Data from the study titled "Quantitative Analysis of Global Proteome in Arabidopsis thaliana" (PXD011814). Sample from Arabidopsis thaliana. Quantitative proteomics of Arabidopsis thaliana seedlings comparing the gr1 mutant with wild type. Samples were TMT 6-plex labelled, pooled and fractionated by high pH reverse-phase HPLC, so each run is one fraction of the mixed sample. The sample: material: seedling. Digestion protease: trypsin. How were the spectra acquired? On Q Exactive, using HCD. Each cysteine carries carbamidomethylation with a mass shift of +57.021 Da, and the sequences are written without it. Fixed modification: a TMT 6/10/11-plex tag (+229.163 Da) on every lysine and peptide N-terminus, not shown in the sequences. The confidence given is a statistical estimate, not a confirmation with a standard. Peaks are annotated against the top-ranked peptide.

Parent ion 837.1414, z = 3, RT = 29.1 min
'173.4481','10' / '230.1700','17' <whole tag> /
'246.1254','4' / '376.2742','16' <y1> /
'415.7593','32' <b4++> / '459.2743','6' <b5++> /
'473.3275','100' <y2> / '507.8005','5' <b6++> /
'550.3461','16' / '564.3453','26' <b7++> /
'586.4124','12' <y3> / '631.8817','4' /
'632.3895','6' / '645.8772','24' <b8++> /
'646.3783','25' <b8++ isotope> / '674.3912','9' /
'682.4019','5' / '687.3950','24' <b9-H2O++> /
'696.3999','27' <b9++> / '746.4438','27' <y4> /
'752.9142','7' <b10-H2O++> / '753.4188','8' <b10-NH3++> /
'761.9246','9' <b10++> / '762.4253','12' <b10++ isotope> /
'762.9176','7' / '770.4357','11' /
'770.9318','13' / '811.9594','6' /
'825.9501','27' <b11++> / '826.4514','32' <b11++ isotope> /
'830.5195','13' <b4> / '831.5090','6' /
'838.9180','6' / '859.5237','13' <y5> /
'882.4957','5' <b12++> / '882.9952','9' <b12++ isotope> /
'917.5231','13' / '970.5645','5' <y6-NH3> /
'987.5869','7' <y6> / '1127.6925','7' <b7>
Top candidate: GKADSPIYTMQICIPK - confident
Calculated mass: 2508.4053 Da
Intensity explained: 81%
Bonds covered: 12 of 15
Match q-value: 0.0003
Measured neutral mass: 2508.402 Da
Order not fixed by the main ion series: G1-D4